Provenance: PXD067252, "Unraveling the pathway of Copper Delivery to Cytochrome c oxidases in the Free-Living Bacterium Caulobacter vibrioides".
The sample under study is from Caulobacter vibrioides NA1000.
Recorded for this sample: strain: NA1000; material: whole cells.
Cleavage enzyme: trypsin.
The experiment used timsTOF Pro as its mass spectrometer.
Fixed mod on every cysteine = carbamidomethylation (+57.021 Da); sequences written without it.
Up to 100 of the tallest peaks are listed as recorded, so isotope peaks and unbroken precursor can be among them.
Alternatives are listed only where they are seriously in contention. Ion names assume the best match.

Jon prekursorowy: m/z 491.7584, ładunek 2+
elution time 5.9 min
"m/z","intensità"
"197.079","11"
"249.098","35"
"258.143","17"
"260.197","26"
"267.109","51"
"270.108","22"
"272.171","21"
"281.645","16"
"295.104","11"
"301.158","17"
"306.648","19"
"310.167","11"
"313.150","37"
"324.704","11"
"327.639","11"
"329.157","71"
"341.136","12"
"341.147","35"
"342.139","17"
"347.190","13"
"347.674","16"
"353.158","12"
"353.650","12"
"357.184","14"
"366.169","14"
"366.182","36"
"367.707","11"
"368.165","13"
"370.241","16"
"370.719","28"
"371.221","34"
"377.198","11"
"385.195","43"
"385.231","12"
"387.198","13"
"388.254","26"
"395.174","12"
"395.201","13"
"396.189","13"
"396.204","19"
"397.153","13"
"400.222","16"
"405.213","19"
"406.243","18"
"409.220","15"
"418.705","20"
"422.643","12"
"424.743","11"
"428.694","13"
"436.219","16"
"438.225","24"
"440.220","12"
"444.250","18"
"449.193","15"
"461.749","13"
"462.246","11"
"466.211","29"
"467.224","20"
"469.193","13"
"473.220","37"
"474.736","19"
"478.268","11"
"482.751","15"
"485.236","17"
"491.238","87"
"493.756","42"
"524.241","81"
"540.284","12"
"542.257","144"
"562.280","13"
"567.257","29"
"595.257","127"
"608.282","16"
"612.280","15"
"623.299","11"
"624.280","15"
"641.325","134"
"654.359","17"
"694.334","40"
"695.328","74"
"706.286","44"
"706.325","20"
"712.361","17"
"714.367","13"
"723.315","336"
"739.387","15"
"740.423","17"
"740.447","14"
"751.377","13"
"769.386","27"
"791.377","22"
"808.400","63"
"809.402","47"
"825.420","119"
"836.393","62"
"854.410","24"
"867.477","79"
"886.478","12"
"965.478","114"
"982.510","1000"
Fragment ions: precursor 982.510 | b6 723.315 | b5 595.257 | y7 867.477 | b3 329.157 | a7 808.400 | b7 836.393 | a7 iso1 809.402 | b6-NH3 706.286 | y3-NH3 371.221 | b4 466.211 | y2 260.197 | y3 388.254 | b7^2 418.705 | a3 301.158 | y5 654.359 | precursor-H2O^2 482.751 | b4-NH3 449.193 | b6-H2O^2 353.158 | b6-NH3^2 353.650
Likeliest peptide: DGRHEQLK (99%)
Modified residues: none | Formula: C40H67N15O14 | Calculated monoisotopic mass: 981.4992 Da | Error: +3.1 ppm | Matched intensity: 49% | Cleavages seen: 6 of 7 | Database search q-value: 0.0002 | Organism: Caulobacter vibrioides | Neutral mass: 981.502 Da | Residues the ladder does not order: G2-R3